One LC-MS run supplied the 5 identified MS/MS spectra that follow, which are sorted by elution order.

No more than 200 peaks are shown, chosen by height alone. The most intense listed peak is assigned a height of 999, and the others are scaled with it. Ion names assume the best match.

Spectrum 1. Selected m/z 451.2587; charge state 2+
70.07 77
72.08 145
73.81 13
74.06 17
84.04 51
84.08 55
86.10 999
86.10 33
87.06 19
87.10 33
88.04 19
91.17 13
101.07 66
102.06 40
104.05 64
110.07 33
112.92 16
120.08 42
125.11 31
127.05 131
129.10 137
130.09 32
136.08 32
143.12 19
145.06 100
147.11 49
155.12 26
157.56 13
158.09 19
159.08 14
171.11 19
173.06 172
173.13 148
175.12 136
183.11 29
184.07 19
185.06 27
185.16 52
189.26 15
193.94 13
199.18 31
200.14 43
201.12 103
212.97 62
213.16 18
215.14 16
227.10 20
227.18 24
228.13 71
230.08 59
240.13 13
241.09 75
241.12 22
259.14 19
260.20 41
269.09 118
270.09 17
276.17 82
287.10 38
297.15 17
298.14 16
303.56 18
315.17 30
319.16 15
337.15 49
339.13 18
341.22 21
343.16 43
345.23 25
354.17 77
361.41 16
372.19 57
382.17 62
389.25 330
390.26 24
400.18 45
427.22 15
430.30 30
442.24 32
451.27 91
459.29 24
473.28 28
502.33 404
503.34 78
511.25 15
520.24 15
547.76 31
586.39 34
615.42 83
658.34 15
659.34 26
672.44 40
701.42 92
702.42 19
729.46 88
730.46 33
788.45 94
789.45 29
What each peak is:
* 175.12 = y_1 +R
* 276.17 = y_2 +T
* 389.25 = y_3 +L
* 502.33 = y_4 +I
* 615.42 = y_5 +L
* 672.44 = y_6 +G
* 729.46 = y_7 +G
* 173.06 = b_2 +GN[Deamidated]
* 230.08 = b_3 +G
* 287.10 = b_4 +G
* 400.18 = b_5 +L
* 158.09 = y_1-17
* 259.14 = y_2-17
* 269.09 = b_4-18
* 382.17 = b_5-18
* 145.06 = a_2
* 372.19 = a_5
* 143.12 = GL-28 internal
* 171.11 = GL internal
* 199.18 = LI-28 internal
* 215.14 = LT internal
* 227.18 = LI internal
* 228.13 = GGL internal
* 341.22 = GGLI internal
* 343.16 = N[Deamidated]GGL internal
* 74.06 = imm T
* 86.10 = imm L/I
* 87.10 = imm L/I+i
* 270.09 = b_4-18+i
* 390.26 = y_3+i
* 503.34 = y_4+i
* 730.46 = y_7+i
Putative peptide: GN[Deamidated]GGLILTR
How sure: 0.98
Formula: C38H68N12O13
Matched intensity: 55%
Cleavages seen: 7 of 8
Protein: D-aspartate oxidase (DDO, P31228)

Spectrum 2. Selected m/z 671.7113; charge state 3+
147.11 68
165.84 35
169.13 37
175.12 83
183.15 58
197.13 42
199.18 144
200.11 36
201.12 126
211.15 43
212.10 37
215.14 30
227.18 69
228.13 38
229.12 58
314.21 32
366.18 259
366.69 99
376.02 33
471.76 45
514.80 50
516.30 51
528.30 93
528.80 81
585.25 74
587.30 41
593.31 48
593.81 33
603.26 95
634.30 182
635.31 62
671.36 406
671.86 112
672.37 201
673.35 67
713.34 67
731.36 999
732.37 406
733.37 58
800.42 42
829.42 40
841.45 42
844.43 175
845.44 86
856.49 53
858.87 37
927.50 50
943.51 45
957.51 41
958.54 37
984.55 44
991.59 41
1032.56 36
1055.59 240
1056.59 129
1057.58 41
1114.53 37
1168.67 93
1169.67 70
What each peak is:
* 147.11 = y_1 +K
* 634.30 = y_6
* 731.36 = y_7 +P
* 366.18 = y_7^2
* 844.43 = y_8 +L
* 957.51 = y_9 +L
* 856.49 = b_8
* 984.55 = b_9 +Q
* 1055.59 = b_10 +A
* 528.30 = b_10^2
* 1168.67 = b_11 +L
* 713.34 = y_7-18
* 991.59 = b_10-64
* 183.15 = PL-28 internal
* 199.18 = LI-28 internal
* 211.15 = PL internal
* 227.18 = LI internal
* 585.25 = PPTSSD internal
* 366.69 = y_7^2+i
* 528.80 = b_10^2+i
* 732.37 = y_7+i
* 733.37 = y_7+2i
* 845.44 = y_8+i
* 1056.59 = b_10+i
* 1169.67 = b_11+i
Putative peptide: KPLM[Oxidation]LIGSQALLPPTSSDK via the M+1 peak
How sure: 0.90
Formula: C89H154N22O28S
Matched intensity: 63%
Cleavages seen: 7 of 18
Protein: 2-hydroxyacyl-CoA lyase 2 (ILVBL, A6QQT9)

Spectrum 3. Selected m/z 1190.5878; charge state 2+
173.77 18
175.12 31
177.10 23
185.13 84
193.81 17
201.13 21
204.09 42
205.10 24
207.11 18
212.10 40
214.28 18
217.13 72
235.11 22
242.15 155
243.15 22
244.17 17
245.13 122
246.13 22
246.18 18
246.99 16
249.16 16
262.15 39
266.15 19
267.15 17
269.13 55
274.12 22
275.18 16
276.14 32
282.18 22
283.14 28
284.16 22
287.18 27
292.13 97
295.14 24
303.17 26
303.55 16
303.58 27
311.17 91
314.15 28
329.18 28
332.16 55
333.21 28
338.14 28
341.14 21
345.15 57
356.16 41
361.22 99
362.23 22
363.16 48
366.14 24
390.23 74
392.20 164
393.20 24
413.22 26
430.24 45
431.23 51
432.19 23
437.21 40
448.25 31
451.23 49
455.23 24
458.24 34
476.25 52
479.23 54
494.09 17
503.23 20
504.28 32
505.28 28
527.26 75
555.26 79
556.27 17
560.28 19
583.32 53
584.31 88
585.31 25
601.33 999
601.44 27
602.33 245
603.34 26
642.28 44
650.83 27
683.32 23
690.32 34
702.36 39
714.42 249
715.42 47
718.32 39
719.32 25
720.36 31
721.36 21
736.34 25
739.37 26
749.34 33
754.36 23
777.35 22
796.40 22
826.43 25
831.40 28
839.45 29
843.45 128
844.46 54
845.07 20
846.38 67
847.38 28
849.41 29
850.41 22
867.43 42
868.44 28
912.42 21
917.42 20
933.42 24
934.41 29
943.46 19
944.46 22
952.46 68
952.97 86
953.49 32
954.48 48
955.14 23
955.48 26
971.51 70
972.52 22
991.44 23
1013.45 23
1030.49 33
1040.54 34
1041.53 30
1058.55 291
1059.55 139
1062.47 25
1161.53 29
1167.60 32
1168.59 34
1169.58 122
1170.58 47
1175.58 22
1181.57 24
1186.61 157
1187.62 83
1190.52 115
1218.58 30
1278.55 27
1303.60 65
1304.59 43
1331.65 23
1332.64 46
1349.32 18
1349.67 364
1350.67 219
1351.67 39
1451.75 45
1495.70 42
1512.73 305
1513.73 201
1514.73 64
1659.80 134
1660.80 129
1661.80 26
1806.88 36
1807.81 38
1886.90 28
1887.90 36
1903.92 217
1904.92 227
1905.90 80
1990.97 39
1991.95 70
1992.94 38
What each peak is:
* 246.18 = y_2 +VK
* 333.21 = y_3 +S
* 390.23 = y_4 +G
* 504.28 = y_5 +N
* 601.33 = y_6 +P
* 714.42 = y_7 +L
* 843.45 = y_8 +E
* 971.51 = y_9 +Q
* 1058.55 = y_10 +S
* 1186.61 = y_11 +Q
* 1349.67 = y_12 +Y
* 1512.73 = y_13 +Y
* 1659.80 = y_14 +F
* 1806.88 = y_15 +F
* 1903.92 = y_16 +P
* 952.46 = y_16^2
* 1990.97 = y_17 +S
* 185.13 = b_2 +LA
* 242.15 = b_3 +G
* 476.25 = b_5 +FS
* 720.36 = b_7 +PF
* 867.43 = b_8 +F
* 1030.49 = b_9 +Y
* 583.32 = y_6-18
* 584.31 = y_6-17
* 826.43 = y_8-17
* 953.49 = y_9-18
* 954.48 = y_9-17
* 1040.54 = y_10-18
* 1168.59 = y_11-18
* 1169.58 = y_11-17
* 1331.65 = y_12-18
* 1332.64 = y_12-17
* 1495.70 = y_13-17
* 1886.90 = y_16-17
* 943.46 = y_16-18^2
* 458.24 = b_5-18
* 702.36 = b_7-18
* 1303.60 = b_11-18
* 448.25 = a_5
* 839.45 = a_8
* 1181.57 = p-17^2
* 177.10 = GF-28 internal
* 205.10 = GF internal
* 207.11 = FS-28 internal
* 212.10 = PN internal
* 217.13 = PF-28 internal
* 235.11 = FS internal
* 245.13 = PF internal
* 267.15 = FF-28 internal
* 269.13 = PNG internal
* 276.14 = AGF internal
* 292.13 = YQ internal
* 295.14 = FF internal
* 314.15 = FSP-18 internal
* 332.16 = FSP internal
* 356.16 = PNGS internal
* 363.16 = AGFS internal
* 392.20 = PFF internal
* 455.23 = PNGSV internal
* 479.23 = FSPF internal
* 555.26 = PFFY internal
* 718.32 = PFFYY internal
* 846.38 = PFFYYQ internal
* 243.15 = b_3+i
* 246.13 = PF internal+i
* 393.20 = PFF internal+i
* 505.28 = y_5+i
* 585.31 = y_6-17+i
* 602.33 = y_6+i
* 603.34 = y_6+2i
* 715.42 = y_7+i
* 721.36 = b_7+i
* 844.46 = y_8+i
* 847.38 = PFFYYQ internal+i
* 868.44 = b_8+i
* 952.97 = y_16^2+i
* 955.48 = y_9-17+i
* 972.52 = y_9+i
* 1059.55 = y_10+i
* 1170.58 = y_11-17+i
* 1187.62 = y_11+i
* 1350.67 = y_12+i
* 1351.67 = y_12+2i
* 1513.73 = y_13+i
* 1514.73 = y_13+2i
* 1660.80 = y_14+i
* 1661.80 = y_14+2i
* 1887.90 = y_16-17+i
* 1904.92 = y_16+i
Putative peptide: LAGFSPFFYYQSQELPNGSVK via the M+1 peak
How sure: 0.99
Formula: C113H159N25O32
Matched intensity: 75%
Cleavages seen: 18 of 20
Protein: Na(+)/H(+) exchange regulatory cofactor NHE-RF3 (PDZK1, Q3T0X8)

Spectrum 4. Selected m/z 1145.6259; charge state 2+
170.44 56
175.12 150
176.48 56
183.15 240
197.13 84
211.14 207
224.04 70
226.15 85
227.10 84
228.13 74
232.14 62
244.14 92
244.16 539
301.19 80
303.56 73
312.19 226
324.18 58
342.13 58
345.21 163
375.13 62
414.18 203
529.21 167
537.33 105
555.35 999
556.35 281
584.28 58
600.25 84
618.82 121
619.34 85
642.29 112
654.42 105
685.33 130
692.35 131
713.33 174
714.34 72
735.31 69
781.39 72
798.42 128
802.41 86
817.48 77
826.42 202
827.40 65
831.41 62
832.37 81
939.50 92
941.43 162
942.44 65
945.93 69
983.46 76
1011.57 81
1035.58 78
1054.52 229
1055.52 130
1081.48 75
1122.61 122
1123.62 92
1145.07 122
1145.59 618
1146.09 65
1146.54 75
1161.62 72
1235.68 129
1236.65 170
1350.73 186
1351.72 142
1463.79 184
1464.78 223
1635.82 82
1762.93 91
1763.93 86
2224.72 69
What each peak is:
* 244.16 = y_2 +PK
* 345.21 = y_3 +T
* 555.35 = y_5 +PL
* 654.42 = y_6 +V
* 817.48 = y_7 +Y
* 1035.58 = y_9 +FA
* 1122.61 = y_10 +S
* 1235.68 = y_11 +L
* 1350.73 = y_12 +D
* 1463.79 = y_13 +L
* 1762.93 = y_16 +DAL
* 211.14 = b_2 +IP
* 642.29 = b_6
* 713.33 = b_7 +A
* 826.42 = b_8 +L
* 939.50 = b_9 +L
* 1054.52 = b_10 +D
* 1635.82 = b_15
* 226.15 = y_2-18
* 537.33 = y_5-18
* 324.18 = b_3-18
* 1236.65 = b_12-18
* 183.15 = a_2
* 685.33 = a_7
* 798.42 = a_8
* 197.13 = VP internal
* 312.19 = PLT internal
* 414.18 = PMGQ internal
* 529.21 = PMGQD internal
* 600.25 = PMGQDA internal
* 556.35 = y_5+i
* 1055.52 = b_10+i
* 1123.62 = y_10+i
* 1763.93 = y_16+i
Putative peptide: IPMGQDALLDLSFAYVPLTPK via the M+1 peak
How sure: 0.90
Formula: C107H169N23O30S
Matched intensity: 62%
Cleavages seen: 14 of 20
Protein: TAP binding protein (TAPBP, A0AAA9SIH1)

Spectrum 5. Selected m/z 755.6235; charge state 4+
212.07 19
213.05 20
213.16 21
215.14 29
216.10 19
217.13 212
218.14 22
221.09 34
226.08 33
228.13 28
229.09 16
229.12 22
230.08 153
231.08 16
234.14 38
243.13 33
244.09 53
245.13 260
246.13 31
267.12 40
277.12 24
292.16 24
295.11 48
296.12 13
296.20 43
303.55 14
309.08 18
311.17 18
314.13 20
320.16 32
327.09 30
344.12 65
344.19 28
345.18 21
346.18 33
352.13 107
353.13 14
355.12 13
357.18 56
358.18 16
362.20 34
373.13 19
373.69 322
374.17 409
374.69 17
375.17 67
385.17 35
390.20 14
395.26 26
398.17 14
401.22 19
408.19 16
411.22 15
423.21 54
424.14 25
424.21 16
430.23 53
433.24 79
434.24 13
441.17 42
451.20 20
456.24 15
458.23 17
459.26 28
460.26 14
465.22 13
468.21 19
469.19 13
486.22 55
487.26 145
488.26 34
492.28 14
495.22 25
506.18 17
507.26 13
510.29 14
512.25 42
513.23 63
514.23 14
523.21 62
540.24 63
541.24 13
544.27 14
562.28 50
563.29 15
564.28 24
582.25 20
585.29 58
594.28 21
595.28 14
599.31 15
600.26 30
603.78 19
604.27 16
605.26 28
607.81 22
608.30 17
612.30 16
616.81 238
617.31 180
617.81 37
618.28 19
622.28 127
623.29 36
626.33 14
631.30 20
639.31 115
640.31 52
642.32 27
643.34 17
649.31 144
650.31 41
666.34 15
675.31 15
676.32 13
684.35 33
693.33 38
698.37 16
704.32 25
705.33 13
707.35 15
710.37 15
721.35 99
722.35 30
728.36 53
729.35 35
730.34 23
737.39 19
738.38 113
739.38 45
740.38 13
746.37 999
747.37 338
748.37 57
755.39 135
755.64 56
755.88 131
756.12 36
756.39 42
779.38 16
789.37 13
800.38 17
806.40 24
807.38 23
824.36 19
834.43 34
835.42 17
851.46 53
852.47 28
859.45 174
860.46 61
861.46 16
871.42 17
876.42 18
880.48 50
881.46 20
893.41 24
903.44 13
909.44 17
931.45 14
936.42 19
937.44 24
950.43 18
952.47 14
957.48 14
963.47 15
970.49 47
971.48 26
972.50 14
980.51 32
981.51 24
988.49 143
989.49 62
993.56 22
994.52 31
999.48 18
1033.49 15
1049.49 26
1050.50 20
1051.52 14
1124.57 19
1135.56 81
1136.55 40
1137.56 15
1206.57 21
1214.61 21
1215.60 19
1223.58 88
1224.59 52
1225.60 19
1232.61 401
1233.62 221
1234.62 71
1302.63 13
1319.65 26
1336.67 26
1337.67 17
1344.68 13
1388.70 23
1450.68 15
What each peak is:
* 234.14 = y_2 +SK
* 362.20 = y_3 +Q
* 433.24 = y_4 +A
* 562.28 = y_5 +E
* 649.31 = y_6 +S
* 746.37 = y_7 +P
* 373.69 = y_7^2
* 859.45 = y_8 +L
* 430.23 = y_8^2
* 988.49 = y_9 +E
* 1135.56 = y_10 +F
* 1232.61 = y_11 +P
* 616.81 = y_11^2
* 666.34 = y_12^2 +V
* 1388.70 = y_13 +G
* 230.08 = b_2 +DN
* 344.12 = b_3 +N
* 441.17 = b_4 +P
* 540.24 = b_5 +V
* 639.31 = b_6 +V
* 738.38 = b_7 +V
* 851.46 = b_8 +L
* 980.51 = b_9 +E
* 1223.58 = b_11 +NE
* 1336.67 = b_12 +L
* 344.19 = y_3-18
* 345.18 = y_3-17
* 544.27 = y_5-18
* 728.36 = y_7-18
* 970.49 = y_9-18
* 1214.61 = y_11-18
* 607.81 = y_11-18^2
* 212.07 = b_2-18
* 213.05 = b_2-17
* 327.09 = b_3-17
* 424.14 = b_4-17
* 523.21 = b_5-17
* 622.28 = b_6-17
* 721.35 = b_7-17
* 834.43 = b_8-17
* 963.47 = b_9-17
* 1319.65 = b_12-17
* 1450.68 = b_13-17
* 512.25 = a_5
* 213.16 = VL internal
* 215.14 = LE-28 internal
* 216.10 = QS internal
* 217.13 = PF-28 internal
* 221.09 = YG internal
* 226.08 = EN-18 internal
* 229.09 = NN internal
* 243.13 = LE internal
* 244.09 = EN internal
* 245.13 = PF internal
* 267.12 = MY-28 internal
* 277.12 = FE internal
* 295.11 = MY internal
* 296.20 = PVV internal
* 311.17 = NPV internal
* 314.13 = PSE internal
* 320.16 = YGV internal
* 352.13 = MYG internal
* 355.12 = ENE-18 internal
* 357.18 = LEN internal
* 373.13 = ENE internal
* 374.17 = PFE internal
* 385.17 = PSEA internal
* 390.20 = FEL internal
* 395.26 = PVVV internal
* 408.19 = LMY internal
* 451.20 = MYGV internal
* 456.24 = VLEN internal
* 465.22 = LMYG internal
* 486.22 = LENE internal
* 487.26 = PFEL internal
* 513.23 = PSEAQ internal
* 600.26 = PSEAQS internal
* 218.14 = PF-28 internal+i
* 231.08 = b_2+i
* 246.13 = PF internal+i
* 353.13 = MYG internal+i
* 358.18 = LEN internal+i
* 375.17 = PFE internal+i
* 434.24 = y_4+i
* 488.26 = PFEL internal+i
* 514.23 = PSEAQ internal+i
* 541.24 = b_5+i
* 608.30 = y_11-18^2+i
* 617.31 = y_11^2+i
* 617.81 = y_11^2+2i
* 623.29 = b_6-17+i
* 640.31 = b_6+i
* 650.31 = y_6+i
* 722.35 = b_7-17+i
* 739.38 = b_7+i
* 747.37 = y_7+i
* 748.37 = y_7+2i
* 852.47 = b_8+i
* 860.46 = y_8+i
* 861.46 = y_8+2i
* 981.51 = b_9+i
* 989.49 = y_9+i
* 1224.59 = b_11+i
* 1225.60 = b_11+2i
* 1233.62 = y_11+i
* 1234.62 = y_11+2i
* 1337.67 = b_12+i
Putative peptide: DNNPVVVLENELMYGVPFELPSEAQSK via the M+1 peak
How sure: 0.98
Formula: C134H208N32O45S
Matched intensity: 78%
Cleavages seen: 22 of 26
Protein: Pyruvate dehydrogenase E1 component subunit beta, mitochondrial (PDHB, P11966)

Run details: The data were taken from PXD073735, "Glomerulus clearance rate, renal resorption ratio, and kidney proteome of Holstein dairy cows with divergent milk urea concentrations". Derived from Bos taurus. Sample conditions: strain: German Holstein; material: kidney cortex and medulla; medium: total mixed ration, 15% crude protein. Protease for the digest: trypsin. Acquired on Q Exactive HF.